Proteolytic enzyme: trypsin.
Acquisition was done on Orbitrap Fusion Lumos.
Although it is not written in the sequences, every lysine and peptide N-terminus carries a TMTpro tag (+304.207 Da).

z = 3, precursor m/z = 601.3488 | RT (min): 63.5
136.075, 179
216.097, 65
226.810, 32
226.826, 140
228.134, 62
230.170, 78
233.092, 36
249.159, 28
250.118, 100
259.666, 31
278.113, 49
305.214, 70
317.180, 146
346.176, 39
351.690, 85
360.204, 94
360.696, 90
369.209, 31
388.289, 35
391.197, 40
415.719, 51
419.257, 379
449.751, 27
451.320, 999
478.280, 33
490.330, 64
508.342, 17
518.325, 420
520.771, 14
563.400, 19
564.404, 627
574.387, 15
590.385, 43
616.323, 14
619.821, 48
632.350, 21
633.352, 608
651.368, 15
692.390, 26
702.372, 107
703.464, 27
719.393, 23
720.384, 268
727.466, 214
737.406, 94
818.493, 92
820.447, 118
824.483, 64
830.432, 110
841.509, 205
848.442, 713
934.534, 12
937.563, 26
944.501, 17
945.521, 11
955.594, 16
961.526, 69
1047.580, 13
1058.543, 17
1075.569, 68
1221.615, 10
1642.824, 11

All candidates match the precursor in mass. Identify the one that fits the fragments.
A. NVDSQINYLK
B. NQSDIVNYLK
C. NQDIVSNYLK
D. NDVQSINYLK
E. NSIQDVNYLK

A (NVDSQINYLK).

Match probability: 99%
Annotation:
m/z 136.075: imm. Y
m/z 216.097: SQ internal
m/z 228.134: IN internal
m/z 250.118: NY-28 internal
m/z 278.113: NY internal
m/z 305.214: intact tag
m/z 391.197: INY internal
m/z 419.257: b1
m/z 451.320: y1
m/z 490.330: a2
m/z 518.325: b2
m/z 564.404: y2
m/z 616.323: b3-17
m/z 633.352: b3
m/z 692.390: y9^2
m/z 702.372: b4-18
m/z 720.384: b4
m/z 727.466: y3
m/z 820.447: a5
m/z 824.483: y4-17
m/z 830.432: b5-18
m/z 841.509: y4
m/z 848.442: b5
m/z 937.563: y5-17
m/z 944.501: b6-17
m/z 961.526: b6
m/z 1047.580: a7
m/z 1058.543: b7-17
m/z 1075.569: b7
m/z 1221.615: b8-17